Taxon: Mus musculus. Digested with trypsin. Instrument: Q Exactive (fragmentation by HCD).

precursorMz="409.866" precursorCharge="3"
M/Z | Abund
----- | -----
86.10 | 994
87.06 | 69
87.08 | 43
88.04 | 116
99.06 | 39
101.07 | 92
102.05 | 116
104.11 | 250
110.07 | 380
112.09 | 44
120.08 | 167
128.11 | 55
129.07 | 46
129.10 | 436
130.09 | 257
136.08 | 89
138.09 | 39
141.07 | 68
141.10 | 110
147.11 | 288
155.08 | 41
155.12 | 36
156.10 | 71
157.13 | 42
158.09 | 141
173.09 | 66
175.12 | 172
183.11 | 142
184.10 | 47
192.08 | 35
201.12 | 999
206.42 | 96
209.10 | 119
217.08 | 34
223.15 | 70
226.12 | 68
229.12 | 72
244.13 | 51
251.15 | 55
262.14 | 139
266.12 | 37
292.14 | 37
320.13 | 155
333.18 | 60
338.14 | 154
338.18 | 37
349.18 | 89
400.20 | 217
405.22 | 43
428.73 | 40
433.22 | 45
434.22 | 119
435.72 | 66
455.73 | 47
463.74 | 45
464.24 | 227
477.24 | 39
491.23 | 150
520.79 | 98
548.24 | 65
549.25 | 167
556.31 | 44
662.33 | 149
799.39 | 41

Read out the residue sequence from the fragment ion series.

Precursor (3+) at m/z 409.866: neutral mass 1226.576 Da.

y series read C-terminus first; origin at water plus a proton (19.018):
y1 147.11: +128.09 = K
y2 262.14: +115.03 = possibly D
y3 333.18: +71.04 = A
y4 434.22: +101.04 = T
y5 549.25: +115.03 = D
y6 662.33: +113.08 = L/I
y7 799.39: +137.06 = H
How far from the last y ion to MH+? 428.19 = a gap that this step does not resolve

Reading, N- to C-terminus: [gap 428.19]HLDTA[gap 115.03]K (unresolved stretches are given as masses). Mass does not tell L from I, so L stands for either.

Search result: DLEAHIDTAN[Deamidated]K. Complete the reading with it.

428.19 Da is DLEA, whose residues add up to 428.191.
115.03 Da is N[Deamidated], whose residues add up to 115.027.
The whole peptide comes to 1226.578 Da, against 1226.576 measured.

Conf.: very high
Fragment ions: 86.10 = immonium L/I, 88.04 = a1, 102.05 = immonium E, 110.07 = immonium H, 129.10 = y1-H2O, 130.09 = y1-NH3, 147.11 = y1, 155.08 = int. TA-H2O, 173.09 = int. TA, 201.12 = a2, 209.10 = y4-NH3++, 217.08 = int. DT, 223.15 = int. HI-CO, 229.12 = b2, 244.13 = y2-H2O, 251.15 = int. HI, 262.14 = y2, 266.12 = y5-H2O++, 320.13 = int. EAH-H2O, 333.18 = y3, 338.14 = int. EAH, 400.20 = y7++, 434.22 = y4, 435.72 = y8++, 491.23 = y9-H2O++, 548.24 = b5-H2O, 549.25 = y5, 662.33 = y6, 799.39 = y7